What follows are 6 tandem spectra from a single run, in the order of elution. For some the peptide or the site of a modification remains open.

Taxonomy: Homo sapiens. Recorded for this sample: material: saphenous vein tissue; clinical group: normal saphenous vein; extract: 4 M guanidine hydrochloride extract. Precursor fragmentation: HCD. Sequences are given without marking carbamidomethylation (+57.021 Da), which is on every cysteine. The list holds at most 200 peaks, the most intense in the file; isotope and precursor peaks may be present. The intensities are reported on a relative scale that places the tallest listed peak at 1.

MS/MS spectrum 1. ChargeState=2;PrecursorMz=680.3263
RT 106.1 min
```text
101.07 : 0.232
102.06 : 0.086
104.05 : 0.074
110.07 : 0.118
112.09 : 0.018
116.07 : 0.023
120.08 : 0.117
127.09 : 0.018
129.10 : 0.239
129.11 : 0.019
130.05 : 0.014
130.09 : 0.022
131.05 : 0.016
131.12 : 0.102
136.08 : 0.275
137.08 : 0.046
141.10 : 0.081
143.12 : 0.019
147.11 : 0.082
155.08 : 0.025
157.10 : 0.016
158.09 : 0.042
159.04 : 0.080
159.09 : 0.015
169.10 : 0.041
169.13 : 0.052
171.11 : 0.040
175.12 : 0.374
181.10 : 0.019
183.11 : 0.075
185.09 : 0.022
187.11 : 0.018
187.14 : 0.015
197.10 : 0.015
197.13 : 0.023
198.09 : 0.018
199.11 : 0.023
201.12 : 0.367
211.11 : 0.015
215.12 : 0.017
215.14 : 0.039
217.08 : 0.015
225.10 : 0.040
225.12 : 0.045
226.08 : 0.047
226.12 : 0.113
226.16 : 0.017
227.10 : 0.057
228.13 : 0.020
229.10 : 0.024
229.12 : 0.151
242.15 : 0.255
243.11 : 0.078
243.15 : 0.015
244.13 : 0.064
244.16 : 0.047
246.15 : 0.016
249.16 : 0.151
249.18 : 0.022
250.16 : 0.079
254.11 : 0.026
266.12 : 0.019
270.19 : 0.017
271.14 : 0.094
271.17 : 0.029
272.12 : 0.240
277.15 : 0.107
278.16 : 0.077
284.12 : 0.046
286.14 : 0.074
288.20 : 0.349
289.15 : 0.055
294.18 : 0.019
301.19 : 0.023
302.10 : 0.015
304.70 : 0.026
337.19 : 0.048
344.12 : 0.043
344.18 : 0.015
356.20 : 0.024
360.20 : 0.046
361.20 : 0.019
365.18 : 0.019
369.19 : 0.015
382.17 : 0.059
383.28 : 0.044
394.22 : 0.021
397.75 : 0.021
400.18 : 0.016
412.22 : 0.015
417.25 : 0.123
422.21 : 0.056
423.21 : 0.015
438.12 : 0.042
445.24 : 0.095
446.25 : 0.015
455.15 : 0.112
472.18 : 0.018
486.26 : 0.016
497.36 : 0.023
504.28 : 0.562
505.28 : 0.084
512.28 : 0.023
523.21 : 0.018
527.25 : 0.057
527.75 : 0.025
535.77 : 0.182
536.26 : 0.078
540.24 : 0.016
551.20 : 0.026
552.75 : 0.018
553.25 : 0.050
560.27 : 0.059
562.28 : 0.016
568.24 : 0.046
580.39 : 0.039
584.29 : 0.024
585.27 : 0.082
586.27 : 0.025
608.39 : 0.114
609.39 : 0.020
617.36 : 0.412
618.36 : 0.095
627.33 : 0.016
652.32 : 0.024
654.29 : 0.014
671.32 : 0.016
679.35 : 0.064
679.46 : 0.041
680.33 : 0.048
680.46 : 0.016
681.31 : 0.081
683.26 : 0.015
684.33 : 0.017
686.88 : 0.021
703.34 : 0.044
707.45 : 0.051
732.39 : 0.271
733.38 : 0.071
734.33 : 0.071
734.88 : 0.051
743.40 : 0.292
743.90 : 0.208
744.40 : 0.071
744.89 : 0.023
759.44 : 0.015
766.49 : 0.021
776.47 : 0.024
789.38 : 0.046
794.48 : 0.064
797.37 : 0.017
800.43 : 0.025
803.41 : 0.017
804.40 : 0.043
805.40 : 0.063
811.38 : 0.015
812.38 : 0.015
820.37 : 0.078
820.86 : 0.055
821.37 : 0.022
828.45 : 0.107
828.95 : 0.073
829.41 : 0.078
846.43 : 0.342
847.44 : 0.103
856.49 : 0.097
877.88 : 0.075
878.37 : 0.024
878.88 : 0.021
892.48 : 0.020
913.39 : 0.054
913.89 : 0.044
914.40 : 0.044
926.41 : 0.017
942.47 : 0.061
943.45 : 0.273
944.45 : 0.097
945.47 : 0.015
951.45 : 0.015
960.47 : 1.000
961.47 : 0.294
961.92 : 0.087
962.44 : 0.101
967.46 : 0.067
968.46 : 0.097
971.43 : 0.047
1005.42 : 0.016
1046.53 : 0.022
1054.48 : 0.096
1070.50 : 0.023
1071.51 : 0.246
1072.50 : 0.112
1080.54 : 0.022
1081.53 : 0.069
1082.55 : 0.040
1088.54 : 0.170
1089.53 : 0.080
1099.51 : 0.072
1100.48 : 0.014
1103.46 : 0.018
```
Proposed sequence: (+43.01)-DLQNNDISELR
Confidence: near certain, 99%
Not ruled out: none close
Error: -3.4 ppm
Matched intensity: 50%
Assignments: 101.07 immonium Q | 102.06 immonium E | 112.09 immonium R-NH3 | 131.05 a1 | 158.09 y1-NH3 | 159.04 b1 | 175.12 y1 | 183.11 IS-H2O internal | 201.12 IS internal | 215.12 QN-CO internal | 217.08 SE internal | 229.12 DI internal | 242.15 LQ internal | 243.11 QN internal | 243.15 LQ internal isotope | 244.13 a2 | 254.11 b2-H2O | 270.19 y2-H2O | 271.17 y2-NH3 | 272.12 b2 | 288.20 y2 | 344.12 NND internal | 356.20 LQN internal | 382.17 b3-H2O | 400.18 b3 | 417.25 y3 | 472.18 QNND internal | 486.26 y4-H2O | 504.28 y4 | 505.28 y4 isotope | 535.77 y9-H2O^2+ | 536.26 y9-NH3^2+ | 617.36 y5 | 618.36 y5 isotope | 671.32 p-H2O^2+ | 680.33 p^2+ | 732.39 y6 | 846.43 y7 | 847.44 y7 isotope | 942.47 y8-H2O | 943.45 y8-NH3 | 944.45 y8-NH3 isotope | 960.47 y8 | 961.47 y8 isotope | 1071.51 y9-NH3 | 1072.50 y9-NH3 isotope | 1088.54 y9 | 1089.53 y9 isotope

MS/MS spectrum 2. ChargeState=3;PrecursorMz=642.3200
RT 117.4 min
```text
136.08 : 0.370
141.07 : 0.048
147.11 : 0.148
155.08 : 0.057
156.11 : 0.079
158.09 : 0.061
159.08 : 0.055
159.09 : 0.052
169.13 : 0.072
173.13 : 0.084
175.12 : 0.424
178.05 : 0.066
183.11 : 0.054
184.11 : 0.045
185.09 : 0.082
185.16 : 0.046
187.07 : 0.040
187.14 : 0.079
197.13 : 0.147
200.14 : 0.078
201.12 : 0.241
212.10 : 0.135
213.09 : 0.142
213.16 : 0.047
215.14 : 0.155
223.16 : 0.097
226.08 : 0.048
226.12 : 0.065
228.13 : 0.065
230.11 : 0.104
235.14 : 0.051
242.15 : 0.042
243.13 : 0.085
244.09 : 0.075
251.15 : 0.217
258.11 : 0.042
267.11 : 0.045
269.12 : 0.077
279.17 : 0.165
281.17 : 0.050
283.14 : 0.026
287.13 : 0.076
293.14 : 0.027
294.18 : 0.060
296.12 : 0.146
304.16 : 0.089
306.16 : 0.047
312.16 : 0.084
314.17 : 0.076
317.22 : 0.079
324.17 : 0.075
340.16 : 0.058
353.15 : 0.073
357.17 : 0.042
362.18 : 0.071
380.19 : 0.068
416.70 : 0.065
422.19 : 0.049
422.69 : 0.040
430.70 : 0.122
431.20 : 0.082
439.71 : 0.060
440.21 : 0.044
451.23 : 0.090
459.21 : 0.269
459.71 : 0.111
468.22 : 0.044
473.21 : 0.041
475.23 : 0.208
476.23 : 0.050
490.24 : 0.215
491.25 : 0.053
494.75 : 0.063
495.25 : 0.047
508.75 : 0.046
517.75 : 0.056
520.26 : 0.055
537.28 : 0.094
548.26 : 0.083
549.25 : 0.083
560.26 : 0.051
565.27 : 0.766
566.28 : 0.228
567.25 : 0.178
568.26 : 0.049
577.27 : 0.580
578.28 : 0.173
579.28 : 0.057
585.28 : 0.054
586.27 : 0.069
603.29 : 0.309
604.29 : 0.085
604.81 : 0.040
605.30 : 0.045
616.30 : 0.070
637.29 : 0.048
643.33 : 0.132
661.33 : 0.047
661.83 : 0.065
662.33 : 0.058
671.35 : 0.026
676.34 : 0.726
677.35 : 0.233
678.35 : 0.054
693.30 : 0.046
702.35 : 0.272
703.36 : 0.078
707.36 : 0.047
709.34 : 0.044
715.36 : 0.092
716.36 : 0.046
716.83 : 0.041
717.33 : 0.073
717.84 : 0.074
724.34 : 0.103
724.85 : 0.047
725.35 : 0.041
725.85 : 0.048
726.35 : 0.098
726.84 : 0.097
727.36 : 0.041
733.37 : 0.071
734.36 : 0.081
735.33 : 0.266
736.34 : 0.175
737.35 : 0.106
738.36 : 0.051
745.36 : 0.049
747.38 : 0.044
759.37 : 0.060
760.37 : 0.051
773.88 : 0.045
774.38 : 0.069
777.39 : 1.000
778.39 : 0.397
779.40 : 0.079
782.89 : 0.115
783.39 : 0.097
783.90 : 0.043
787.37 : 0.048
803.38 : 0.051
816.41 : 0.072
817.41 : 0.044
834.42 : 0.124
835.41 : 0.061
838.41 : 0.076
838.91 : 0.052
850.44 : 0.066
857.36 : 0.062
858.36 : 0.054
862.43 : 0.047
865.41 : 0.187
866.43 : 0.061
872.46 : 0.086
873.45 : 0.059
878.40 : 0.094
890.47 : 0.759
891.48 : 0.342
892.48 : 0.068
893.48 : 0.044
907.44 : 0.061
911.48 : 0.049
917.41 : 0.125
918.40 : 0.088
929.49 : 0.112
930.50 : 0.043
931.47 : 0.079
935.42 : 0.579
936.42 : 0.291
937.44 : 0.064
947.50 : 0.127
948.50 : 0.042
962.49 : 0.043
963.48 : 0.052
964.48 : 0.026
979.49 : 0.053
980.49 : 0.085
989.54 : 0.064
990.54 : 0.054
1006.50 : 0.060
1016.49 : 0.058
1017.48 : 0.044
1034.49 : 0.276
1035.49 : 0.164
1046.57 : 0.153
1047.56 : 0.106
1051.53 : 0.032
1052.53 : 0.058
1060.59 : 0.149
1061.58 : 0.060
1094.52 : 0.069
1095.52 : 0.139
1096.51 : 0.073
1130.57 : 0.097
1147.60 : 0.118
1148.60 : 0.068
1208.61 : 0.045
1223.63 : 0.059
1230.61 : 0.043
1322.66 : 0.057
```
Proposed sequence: HLEANPDTGVLTVSWER with an M+1 precursor
Confidence: very likely, 90%
Not ruled out: none close
Matched intensity: 55%
Assignments: 141.07 TG-H2O internal | 158.09 y1-NH3 | 159.08 TG internal | 159.09 immonium W | 173.13 TV-CO internal | 175.12 y1 | 183.11 TV-H2O internal | 184.11 NP-CO internal | 185.09 PD-CO internal | 185.16 VL-CO internal | 187.14 LT-CO internal | 197.13 LT-H2O internal | 201.12 TV internal | 212.10 NP internal | 213.09 PD internal | 213.16 VL internal | 215.14 LT internal | 223.16 a2 | 226.12 b4^2+ | 243.13 LE internal | 251.15 b2 | 283.14 b5^2+ | 287.13 y2-NH3 | 304.16 y2 | 314.17 LEA internal | 362.18 b3-H2O | 380.19 b3 | 430.70 b8-H2O^2+ | 431.20 b8-H2O^2+ isotope | 439.71 b8^2+ | 440.21 b8^2+ isotope | 451.23 b4 | 459.21 b9-H2O^2+ | 459.71 b9-H2O^2+ isotope | 468.22 b9^2+ | 473.21 y3-NH3 | 490.24 y3 | 491.25 y3 isotope | 508.75 b10-H2O^2+ | 517.75 b10^2+ | 537.28 a5 | 565.27 b5 | 566.28 b5 isotope | 577.27 y4 | 578.28 y4 isotope | 579.28 y4 2nd isotope | 616.30 b12-NH3^2+ | 671.35 y12-H2O^2+ | 676.34 y5 | 677.35 y5 isotope | 678.35 y5 2nd isotope | 777.39 y6 | 778.39 y6 isotope | 779.40 y6 2nd isotope | 866.43 b16-H2O^2+ | 872.46 y7-H2O | 873.45 y7-NH3 | 878.40 b8 | 890.47 y7 | 891.48 y7 isotope | 892.48 y7 2nd isotope | 893.48 y7 3rd isotope | 917.41 b9-H2O | 918.40 b9-NH3 | 935.42 b9 | 936.42 b9 isotope | 962.49 p^2+ | 989.54 y8 | 990.54 y8 isotope | 1006.50 a10 | 1034.49 b10 | 1035.49 b10 isotope | 1046.57 y9 | 1230.61 b12-H2O

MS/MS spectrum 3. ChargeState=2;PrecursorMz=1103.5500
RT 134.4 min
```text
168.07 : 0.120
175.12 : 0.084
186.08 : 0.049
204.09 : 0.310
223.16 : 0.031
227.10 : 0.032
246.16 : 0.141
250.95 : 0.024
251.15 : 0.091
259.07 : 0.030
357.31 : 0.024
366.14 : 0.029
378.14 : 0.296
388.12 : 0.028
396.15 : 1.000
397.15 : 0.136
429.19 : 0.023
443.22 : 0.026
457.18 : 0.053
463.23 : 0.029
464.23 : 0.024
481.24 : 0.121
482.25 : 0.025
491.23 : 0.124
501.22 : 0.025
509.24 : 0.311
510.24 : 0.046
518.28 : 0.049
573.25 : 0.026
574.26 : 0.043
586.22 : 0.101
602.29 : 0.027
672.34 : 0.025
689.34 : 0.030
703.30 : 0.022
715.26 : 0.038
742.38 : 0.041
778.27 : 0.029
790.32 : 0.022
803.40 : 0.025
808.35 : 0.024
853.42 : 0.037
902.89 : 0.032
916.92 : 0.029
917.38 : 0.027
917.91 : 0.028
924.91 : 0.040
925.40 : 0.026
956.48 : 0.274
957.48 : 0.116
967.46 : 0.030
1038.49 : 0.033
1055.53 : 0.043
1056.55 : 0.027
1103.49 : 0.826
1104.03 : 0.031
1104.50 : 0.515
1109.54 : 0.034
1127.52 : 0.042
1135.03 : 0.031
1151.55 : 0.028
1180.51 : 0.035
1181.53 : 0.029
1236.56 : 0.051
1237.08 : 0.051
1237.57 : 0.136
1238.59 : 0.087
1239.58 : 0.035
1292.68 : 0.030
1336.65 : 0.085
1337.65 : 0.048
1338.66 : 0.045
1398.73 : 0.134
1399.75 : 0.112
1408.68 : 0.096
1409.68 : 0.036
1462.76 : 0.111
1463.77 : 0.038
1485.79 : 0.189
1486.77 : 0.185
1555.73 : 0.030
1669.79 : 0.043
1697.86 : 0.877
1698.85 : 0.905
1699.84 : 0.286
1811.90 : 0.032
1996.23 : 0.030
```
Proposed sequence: EEHIPDSPFVVPVASPSGDAR
Confidence: very likely, 90%
Not ruled out: none close
Error: +6.9 ppm
Matched intensity: 57%
Assignments: 175.12 y1 | 223.16 HI-CO internal | 246.16 y2 | 251.15 HI internal | 378.14 b3-H2O | 396.15 b3 | 397.15 b3 isotope | 463.23 HIPD internal | 481.24 a4 | 491.23 b4-H2O | 509.24 b4 | 510.24 b4 isotope | 602.29 y6 | 703.30 b6-H2O | 790.32 b7-H2O | 808.35 b7 | 956.48 y10 | 957.48 y10 isotope | 1055.53 y11 | 1056.55 y11 isotope | 1151.55 b10 | 1398.73 y14 | 1399.75 y14 isotope | 1485.79 y15 | 1697.86 y17 | 1698.85 y17 isotope | 1699.84 y17 2nd isotope

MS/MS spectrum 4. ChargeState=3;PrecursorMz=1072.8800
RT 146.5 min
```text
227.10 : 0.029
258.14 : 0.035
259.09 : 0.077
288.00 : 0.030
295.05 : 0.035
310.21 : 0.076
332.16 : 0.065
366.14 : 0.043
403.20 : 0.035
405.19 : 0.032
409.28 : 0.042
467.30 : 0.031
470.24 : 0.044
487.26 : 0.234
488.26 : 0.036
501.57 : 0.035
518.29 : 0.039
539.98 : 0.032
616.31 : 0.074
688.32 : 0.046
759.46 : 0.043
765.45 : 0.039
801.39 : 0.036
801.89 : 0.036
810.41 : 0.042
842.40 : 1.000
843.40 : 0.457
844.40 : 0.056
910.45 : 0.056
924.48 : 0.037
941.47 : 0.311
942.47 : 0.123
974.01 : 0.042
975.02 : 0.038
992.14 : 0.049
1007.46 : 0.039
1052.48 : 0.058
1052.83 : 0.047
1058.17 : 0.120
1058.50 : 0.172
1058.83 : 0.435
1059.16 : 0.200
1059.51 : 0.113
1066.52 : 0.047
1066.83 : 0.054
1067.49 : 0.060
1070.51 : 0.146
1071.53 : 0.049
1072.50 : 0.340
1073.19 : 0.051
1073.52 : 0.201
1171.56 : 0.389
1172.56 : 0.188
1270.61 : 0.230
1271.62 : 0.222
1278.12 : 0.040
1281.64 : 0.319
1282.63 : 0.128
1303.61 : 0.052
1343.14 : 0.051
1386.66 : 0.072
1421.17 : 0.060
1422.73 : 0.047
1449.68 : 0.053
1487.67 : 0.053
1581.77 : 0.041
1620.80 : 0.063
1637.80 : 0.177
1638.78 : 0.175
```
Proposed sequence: EELPSERPTLEPATSPLVVTEVPEEPSQR
Confidence: very likely, 90%
Not ruled out: none close
Error: -0.5 ppm
Matched intensity: 53%
Assignments: 227.10 EP internal | 259.09 b2 | 310.21 PLV internal | 409.28 PLVV internal | 470.24 y4-NH3 | 487.26 y4 | 616.31 y5 | 810.41 b15-H2O^2+ | 842.40 y7 | 843.40 y7 isotope | 844.40 y7 2nd isotope | 924.48 b17^2+ | 941.47 y8 | 942.47 y8 isotope | 974.01 b18^2+ | 1052.48 y9-H2O | 1070.51 y9 | 1171.56 y10 | 1172.56 y10 isotope | 1270.61 y11 | 1281.64 b11 | 1620.80 b15-NH3 | 1637.80 b15

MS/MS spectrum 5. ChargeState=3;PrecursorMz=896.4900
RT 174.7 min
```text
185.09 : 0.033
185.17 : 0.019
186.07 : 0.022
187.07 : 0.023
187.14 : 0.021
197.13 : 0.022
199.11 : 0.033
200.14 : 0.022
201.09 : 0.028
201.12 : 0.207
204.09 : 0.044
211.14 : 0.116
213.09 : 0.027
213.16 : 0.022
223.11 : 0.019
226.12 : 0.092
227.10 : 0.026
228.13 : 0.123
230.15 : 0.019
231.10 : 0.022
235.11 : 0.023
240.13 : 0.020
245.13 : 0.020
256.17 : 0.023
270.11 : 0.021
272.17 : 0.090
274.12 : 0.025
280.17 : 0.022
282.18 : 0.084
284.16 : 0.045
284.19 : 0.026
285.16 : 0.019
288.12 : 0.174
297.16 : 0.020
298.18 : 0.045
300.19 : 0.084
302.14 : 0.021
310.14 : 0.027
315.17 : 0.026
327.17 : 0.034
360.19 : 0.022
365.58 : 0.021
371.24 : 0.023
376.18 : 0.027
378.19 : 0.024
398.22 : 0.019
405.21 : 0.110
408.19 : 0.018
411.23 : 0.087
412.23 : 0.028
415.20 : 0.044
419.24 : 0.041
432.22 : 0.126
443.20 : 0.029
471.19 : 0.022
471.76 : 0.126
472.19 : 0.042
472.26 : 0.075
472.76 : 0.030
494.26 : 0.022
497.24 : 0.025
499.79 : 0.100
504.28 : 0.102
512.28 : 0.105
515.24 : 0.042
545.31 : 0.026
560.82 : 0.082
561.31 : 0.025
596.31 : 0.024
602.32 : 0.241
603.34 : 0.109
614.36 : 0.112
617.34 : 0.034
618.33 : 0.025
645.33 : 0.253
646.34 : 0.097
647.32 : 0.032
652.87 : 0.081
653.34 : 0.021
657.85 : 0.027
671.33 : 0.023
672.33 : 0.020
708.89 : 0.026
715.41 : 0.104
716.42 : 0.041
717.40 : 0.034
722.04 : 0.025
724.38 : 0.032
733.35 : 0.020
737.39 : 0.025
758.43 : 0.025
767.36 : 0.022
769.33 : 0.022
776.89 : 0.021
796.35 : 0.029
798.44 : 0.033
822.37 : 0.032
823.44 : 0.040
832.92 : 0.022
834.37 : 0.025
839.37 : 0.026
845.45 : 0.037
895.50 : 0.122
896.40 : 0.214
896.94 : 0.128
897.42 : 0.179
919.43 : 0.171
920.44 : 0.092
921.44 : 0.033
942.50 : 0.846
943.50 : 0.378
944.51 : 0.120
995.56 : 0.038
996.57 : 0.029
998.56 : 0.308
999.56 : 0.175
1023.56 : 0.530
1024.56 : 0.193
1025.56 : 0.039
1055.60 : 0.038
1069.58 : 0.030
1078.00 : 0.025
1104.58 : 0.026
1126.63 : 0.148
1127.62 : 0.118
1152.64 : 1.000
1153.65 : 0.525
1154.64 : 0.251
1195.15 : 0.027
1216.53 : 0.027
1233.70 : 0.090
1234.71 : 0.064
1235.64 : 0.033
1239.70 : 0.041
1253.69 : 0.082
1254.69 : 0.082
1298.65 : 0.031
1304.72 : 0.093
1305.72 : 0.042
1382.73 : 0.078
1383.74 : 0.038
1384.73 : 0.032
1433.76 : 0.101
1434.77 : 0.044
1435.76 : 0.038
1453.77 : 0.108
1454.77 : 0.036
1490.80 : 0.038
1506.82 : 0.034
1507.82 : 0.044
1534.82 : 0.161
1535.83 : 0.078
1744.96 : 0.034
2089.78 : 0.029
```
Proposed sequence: SLVASRPSPQPLAETPIPSLPEFPR with an M+1 precursor
Confidence: very likely, 90%
Not ruled out: none close
Matched intensity: 60%
Assignments: 185.09 PS internal | 185.17 LV-CO internal | 199.11 TP internal | 201.09 AE internal | 201.12 b2 | 211.14 PL internal | 213.09 ET-H2O internal | 213.16 LV internal | 226.12 PQ internal | 227.10 PE internal | 231.10 ET internal | 272.17 y2 | 280.17 IPS-H2O internal | 282.18 b3-H2O | 284.19 LVA internal | 298.18 IPS internal | 300.19 b3 | 302.14 AET internal | 411.23 PLAE internal | 412.23 PLAE internal isotope | 419.24 y3 | 471.76 y8^2+ | 472.26 y8^2+ isotope | 472.76 y8^2+ 2nd isotope | 512.28 b10^2+ | 560.82 b11^2+ | 614.36 b6 | 645.33 y5 | 646.34 y5 isotope | 652.87 b13^2+ | 798.44 b8 | 845.45 y7 | 942.50 y8 | 943.50 y8 isotope | 944.51 y8 2nd isotope | 995.56 a10 | 1023.56 b10 | 1024.56 b10 isotope | 1025.56 b10 2nd isotope | 1055.60 y9 | 1152.64 y10 | 1153.65 y10 isotope | 1154.64 y10 2nd isotope | 1233.70 b12 | 1253.69 y11 | 1254.69 y11 isotope | 1304.72 b13 | 1305.72 b13 isotope | 1382.73 y12 | 1383.74 y12 isotope | 1433.76 b14 | 1434.77 b14 isotope | 1435.76 b14 2nd isotope | 1453.77 y13 | 1454.77 y13 isotope | 1506.82 a15 | 1507.82 a15 isotope | 1534.82 b15 | 1535.83 b15 isotope | 1744.96 b17

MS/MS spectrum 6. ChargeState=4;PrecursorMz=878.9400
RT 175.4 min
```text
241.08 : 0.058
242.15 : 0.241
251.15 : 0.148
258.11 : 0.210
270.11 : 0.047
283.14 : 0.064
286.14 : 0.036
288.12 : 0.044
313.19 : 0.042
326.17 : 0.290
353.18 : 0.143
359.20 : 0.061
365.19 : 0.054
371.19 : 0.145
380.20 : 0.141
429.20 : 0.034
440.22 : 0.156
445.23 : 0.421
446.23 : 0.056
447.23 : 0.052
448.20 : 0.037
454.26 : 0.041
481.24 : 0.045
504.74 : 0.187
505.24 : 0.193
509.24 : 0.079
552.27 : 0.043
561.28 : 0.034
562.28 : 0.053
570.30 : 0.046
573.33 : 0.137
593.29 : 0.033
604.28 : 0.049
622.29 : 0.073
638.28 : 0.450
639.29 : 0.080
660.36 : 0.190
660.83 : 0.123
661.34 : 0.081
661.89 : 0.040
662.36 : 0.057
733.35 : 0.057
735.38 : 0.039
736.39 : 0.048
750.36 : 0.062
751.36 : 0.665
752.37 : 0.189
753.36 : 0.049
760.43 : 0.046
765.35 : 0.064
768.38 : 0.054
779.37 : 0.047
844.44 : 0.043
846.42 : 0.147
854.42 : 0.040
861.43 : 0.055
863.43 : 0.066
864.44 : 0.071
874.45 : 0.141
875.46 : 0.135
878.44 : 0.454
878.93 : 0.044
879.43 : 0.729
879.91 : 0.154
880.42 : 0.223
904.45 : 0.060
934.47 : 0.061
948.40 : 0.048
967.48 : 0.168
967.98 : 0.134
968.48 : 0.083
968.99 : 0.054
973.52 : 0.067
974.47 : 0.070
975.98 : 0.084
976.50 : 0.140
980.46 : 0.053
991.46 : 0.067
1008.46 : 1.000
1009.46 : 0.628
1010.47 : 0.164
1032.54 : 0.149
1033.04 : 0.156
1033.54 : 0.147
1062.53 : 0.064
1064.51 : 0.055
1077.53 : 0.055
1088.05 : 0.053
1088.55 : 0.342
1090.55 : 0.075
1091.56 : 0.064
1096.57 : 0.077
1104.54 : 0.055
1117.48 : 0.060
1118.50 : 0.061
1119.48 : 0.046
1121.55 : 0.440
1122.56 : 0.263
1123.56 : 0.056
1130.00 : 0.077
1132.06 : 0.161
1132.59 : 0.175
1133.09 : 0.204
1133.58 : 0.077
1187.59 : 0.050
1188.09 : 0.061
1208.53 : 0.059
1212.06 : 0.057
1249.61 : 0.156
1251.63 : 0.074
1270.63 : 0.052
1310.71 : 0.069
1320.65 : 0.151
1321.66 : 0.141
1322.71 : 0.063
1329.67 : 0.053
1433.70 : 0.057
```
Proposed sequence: LHEEEIQELQAQ(+0.98)IQEQHVQIDVDVSKPDLT
Confidence: toss-up, 55%
Not ruled out: LHEEEIQELQAQIQEQHVQIDVDVSKPDLT with an M+1 precursor - long shot, 15%; LHEEEIQELQAQIQ(+0.98)EQHVQIDVDVSKPDLT - long shot, 15%; LHEEEIQELQAQIQEQ(+0.98)HVQIDVDVSKPDLT - long shot, 10%
Assignments (first sequence): 242.15 IQ internal | 251.15 b2 | 258.11 QE internal | 313.19 LQA internal | 326.17 PDL internal | 353.18 EIQ-H2O internal | 365.19 QHV internal | 371.19 EIQ internal | 380.20 b3 | 429.20 DVDV internal | 440.22 b7^2+ | 445.23 y4 | 446.23 y4 isotope | 481.24 a4 | 504.74 b8^2+ | 505.24 b8^2+ isotope | 509.24 b4 | 552.27 b9-H2O^2+ | 561.28 b9^2+ | 573.33 y5 | 638.28 b5 | 660.36 y6 | 660.83 b11^2+ | 733.35 b6-H2O | 751.36 b6 | 752.37 b6 isotope | 753.36 b6 2nd isotope | 861.43 b7-H2O | 874.45 y8 | 875.46 y8 isotope | 967.48 y17-NH3^2+ | 967.98 y17-NH3^2+ isotope | 968.48 y17-NH3^2+ 2nd isotope | 968.99 y17-NH3^2+ 3rd isotope | 973.52 y9 | 974.47 b16^2+ | 975.98 y17^2+ | 1008.46 b8 | 1009.46 b8 isotope | 1010.47 b8 2nd isotope | 1032.54 y18^2+ | 1033.04 y18^2+ isotope | 1033.54 y18^2+ 2nd isotope | 1088.05 y19-H2O^2+ | 1088.55 y10 | 1104.54 b9-NH3 | 1121.55 b9 | 1122.56 b9 isotope | 1123.56 b9 2nd isotope | 1132.59 y20^2+ | 1133.09 y20^2+ isotope | 1187.59 y21-H2O^2+ | 1188.09 y21-H2O^2+ isotope | 1249.61 b10 | 1270.63 b21^2+ | 1320.65 b11 | 1321.66 b11 isotope | 1329.67 y12